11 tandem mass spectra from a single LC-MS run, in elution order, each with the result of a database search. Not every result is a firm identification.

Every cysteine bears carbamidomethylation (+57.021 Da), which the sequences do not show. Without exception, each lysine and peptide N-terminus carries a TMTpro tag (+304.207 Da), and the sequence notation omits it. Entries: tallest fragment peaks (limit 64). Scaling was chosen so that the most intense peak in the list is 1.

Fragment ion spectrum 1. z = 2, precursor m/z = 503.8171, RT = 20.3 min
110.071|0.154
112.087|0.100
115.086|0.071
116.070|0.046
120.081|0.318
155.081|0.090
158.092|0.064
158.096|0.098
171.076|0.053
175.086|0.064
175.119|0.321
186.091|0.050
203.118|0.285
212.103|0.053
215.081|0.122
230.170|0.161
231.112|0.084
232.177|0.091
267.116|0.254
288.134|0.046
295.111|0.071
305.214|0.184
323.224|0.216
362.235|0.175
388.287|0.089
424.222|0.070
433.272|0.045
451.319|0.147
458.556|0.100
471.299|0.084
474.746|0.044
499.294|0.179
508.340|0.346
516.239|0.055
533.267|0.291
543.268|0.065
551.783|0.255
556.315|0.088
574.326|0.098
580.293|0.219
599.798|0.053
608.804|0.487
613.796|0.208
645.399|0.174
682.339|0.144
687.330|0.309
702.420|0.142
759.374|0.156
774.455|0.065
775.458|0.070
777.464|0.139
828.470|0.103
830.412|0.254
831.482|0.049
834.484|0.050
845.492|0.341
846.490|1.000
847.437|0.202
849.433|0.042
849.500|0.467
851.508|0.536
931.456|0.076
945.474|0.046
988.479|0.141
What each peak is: nothing assigned
Likeliest peptide: not identified

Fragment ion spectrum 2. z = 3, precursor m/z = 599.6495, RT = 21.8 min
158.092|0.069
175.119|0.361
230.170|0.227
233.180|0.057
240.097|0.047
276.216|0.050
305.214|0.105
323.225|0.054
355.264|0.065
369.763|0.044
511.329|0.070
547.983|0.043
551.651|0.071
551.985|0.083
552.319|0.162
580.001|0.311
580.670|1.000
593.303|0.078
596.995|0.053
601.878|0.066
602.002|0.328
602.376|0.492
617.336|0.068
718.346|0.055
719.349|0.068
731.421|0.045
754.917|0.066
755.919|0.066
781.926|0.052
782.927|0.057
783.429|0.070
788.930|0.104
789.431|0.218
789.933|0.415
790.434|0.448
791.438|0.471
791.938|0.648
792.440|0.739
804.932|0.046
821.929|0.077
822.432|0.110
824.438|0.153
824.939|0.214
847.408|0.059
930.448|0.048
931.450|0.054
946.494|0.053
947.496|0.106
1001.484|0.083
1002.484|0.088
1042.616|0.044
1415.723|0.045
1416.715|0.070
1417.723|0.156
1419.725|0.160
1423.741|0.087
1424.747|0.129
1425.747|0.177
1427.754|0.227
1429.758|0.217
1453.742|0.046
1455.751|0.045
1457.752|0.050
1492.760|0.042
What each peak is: nothing assigned
Likeliest peptide: not identified

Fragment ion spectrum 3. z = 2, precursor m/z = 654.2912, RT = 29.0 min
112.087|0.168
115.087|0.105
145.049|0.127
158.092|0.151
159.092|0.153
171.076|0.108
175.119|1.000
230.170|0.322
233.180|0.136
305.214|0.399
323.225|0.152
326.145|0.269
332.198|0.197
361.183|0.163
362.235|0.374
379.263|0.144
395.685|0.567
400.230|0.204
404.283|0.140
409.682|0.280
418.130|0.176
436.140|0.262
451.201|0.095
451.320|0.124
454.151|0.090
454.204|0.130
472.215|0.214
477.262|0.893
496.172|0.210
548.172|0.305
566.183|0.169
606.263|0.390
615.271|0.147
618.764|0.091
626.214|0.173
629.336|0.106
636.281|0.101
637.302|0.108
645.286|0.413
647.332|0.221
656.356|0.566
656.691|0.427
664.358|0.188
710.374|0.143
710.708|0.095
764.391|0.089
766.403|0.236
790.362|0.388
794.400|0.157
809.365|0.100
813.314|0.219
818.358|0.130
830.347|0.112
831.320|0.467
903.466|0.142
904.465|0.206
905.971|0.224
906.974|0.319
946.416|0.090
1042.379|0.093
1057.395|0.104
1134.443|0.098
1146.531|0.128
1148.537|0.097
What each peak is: nothing assigned
Likeliest peptide: unknown

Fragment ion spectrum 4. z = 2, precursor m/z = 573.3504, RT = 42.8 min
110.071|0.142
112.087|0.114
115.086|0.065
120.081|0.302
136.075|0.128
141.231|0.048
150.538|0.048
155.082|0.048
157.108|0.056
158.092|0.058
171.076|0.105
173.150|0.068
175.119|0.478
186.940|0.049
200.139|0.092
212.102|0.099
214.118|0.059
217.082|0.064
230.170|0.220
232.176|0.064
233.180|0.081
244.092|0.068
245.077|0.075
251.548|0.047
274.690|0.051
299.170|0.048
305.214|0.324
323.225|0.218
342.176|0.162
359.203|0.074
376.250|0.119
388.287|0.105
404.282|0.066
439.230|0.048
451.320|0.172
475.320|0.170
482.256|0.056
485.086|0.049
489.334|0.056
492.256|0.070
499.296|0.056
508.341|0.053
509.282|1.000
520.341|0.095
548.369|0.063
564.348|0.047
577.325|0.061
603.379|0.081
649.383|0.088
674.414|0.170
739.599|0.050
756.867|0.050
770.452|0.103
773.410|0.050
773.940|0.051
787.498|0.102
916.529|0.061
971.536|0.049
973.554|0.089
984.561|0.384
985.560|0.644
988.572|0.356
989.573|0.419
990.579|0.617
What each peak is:
- R-NH3 immonium, 112.087
- y1-H2O, 157.108
- y1-NH3, 158.092
- y1, 175.119
- whole tag, 305.214
- y3-NH3, 342.176
- y3, 359.203
- b1, 376.250
- b2, 475.320
- prec-H2O²⁺, 564.348
- b3, 603.379
- b4, 674.414
- y7, 770.452
- b5, 787.498
Likeliest peptide: AVQALPSR [more likely than not]

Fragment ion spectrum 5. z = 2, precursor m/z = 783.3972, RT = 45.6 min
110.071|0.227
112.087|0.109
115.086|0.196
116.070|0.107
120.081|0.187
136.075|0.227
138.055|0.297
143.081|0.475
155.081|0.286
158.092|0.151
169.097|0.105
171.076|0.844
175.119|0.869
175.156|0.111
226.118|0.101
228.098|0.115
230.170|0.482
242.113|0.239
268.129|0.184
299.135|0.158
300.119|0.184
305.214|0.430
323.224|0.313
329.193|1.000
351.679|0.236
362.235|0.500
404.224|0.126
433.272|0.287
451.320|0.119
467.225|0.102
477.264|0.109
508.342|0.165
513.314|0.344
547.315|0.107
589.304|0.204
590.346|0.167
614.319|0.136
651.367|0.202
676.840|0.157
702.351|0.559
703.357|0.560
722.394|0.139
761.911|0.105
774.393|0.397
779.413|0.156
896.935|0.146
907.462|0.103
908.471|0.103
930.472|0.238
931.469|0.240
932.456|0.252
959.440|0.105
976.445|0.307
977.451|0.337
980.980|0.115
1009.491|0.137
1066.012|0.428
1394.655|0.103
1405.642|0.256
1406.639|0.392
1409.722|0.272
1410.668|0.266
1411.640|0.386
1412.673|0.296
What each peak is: nothing assigned
Likeliest peptide: no reliable match

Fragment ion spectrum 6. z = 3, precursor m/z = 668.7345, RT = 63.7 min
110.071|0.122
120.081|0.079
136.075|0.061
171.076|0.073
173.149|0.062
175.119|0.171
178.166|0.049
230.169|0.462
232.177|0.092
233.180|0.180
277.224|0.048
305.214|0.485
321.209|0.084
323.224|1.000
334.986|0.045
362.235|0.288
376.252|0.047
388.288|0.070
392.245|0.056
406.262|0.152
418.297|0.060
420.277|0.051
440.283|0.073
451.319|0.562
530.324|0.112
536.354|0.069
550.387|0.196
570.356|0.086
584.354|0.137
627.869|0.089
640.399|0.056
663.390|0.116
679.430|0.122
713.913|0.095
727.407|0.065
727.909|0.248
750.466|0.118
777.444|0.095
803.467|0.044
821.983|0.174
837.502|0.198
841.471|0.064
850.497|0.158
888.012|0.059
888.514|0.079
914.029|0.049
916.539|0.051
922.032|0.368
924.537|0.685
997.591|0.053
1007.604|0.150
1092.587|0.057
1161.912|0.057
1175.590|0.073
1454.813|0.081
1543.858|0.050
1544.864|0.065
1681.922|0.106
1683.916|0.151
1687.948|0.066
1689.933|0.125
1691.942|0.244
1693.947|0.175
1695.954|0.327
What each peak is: nothing assigned
Likeliest peptide: none found

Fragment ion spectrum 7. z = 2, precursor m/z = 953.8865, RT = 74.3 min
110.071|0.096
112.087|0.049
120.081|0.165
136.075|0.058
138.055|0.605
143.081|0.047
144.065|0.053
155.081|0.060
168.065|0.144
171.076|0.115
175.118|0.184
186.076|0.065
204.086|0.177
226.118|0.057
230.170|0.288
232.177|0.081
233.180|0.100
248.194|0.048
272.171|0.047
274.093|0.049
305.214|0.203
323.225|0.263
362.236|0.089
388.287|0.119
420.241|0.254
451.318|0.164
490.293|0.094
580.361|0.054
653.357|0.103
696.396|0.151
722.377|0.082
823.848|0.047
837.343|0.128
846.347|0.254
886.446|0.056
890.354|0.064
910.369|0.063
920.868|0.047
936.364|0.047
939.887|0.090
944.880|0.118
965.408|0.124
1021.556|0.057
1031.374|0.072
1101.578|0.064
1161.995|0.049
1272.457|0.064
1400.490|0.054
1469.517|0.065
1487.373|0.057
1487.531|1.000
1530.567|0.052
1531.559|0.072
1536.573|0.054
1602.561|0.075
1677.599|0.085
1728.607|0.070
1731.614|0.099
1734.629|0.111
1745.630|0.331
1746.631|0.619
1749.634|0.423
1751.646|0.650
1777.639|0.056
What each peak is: nothing assigned
Likeliest peptide: none found

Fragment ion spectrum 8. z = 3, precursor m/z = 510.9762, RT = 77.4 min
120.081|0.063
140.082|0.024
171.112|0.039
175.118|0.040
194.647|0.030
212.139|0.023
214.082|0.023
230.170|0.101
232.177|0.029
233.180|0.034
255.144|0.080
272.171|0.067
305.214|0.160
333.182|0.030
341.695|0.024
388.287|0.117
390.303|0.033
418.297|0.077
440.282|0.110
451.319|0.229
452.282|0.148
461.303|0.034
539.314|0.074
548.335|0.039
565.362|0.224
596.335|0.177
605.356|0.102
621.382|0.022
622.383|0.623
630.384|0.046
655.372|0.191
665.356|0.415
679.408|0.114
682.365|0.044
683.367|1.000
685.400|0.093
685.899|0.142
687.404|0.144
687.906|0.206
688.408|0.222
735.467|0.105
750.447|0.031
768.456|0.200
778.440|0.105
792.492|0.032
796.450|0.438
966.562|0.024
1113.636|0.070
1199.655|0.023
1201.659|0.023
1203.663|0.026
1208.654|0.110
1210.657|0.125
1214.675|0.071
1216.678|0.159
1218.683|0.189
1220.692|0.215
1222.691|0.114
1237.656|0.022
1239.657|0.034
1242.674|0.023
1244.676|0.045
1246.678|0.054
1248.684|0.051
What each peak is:
- F immonium, 120.081
- int(LG), 171.112
- whole tag, 305.214
- y1, 451.319
- b1, 452.282
- b2, 539.314
- y2-NH3, 548.335
- y2, 565.362
- b3, 596.335
- y3-NH3, 605.356
- y3, 622.383
- a4, 655.372
- b4-H2O, 665.356
- b4, 683.367
- y4, 735.467
- a5, 768.456
- b5-H2O, 778.440
- b5, 796.450
- b7, 966.562
Likeliest peptide: FSGSILGNK [about even]; or FSGSLIGNK [about even]

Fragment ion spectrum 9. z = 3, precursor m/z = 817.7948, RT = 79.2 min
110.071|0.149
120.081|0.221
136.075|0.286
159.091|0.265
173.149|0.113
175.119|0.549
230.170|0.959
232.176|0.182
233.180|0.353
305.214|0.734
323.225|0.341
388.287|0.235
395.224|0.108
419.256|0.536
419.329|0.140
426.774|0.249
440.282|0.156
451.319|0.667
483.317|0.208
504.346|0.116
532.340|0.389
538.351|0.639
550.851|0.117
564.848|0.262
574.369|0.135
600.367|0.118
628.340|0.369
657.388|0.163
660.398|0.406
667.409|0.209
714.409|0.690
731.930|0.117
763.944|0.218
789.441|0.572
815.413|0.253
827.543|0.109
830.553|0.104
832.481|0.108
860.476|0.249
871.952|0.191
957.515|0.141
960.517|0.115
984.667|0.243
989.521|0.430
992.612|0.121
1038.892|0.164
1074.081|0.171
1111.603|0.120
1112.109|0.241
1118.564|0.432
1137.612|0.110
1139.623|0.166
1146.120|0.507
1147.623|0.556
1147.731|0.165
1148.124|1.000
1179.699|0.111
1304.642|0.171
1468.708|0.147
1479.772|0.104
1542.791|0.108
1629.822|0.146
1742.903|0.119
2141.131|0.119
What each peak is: nothing assigned
Likeliest peptide: none found

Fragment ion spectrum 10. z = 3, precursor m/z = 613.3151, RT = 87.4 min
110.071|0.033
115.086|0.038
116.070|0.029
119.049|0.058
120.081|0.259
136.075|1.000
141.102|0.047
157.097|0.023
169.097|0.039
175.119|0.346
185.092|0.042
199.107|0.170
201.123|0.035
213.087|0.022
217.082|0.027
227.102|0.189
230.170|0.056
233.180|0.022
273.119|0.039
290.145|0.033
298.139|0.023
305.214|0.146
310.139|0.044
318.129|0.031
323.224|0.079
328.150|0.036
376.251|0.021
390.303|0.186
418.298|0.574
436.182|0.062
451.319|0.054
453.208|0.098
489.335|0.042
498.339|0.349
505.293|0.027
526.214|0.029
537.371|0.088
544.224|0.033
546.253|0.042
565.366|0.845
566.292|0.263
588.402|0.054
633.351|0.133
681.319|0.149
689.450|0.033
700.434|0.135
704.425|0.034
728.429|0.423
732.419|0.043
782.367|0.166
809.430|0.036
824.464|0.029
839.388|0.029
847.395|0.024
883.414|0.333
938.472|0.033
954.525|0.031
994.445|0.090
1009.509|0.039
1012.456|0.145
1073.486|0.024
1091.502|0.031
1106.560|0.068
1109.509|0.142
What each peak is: nothing assigned
Likeliest peptide: unidentified

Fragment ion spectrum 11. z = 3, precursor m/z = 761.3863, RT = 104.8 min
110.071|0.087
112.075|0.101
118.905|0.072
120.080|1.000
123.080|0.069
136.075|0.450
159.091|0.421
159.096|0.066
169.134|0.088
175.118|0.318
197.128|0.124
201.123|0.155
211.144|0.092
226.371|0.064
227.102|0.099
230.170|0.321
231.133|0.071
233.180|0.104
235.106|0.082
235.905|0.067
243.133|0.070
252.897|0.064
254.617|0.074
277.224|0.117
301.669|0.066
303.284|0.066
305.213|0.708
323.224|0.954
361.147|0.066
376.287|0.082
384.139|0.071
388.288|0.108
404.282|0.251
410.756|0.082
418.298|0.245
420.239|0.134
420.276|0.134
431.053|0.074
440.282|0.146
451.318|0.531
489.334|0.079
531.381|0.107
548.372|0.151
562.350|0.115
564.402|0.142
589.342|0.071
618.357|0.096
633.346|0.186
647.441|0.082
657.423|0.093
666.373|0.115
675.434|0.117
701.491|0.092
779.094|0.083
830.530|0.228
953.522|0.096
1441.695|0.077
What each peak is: nothing assigned
Likeliest peptide: no reliable match

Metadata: Sample from Homo sapiens. The proteins underwent trypsin digestion. Run on Orbitrap Exploris 480, fragmented with HCD.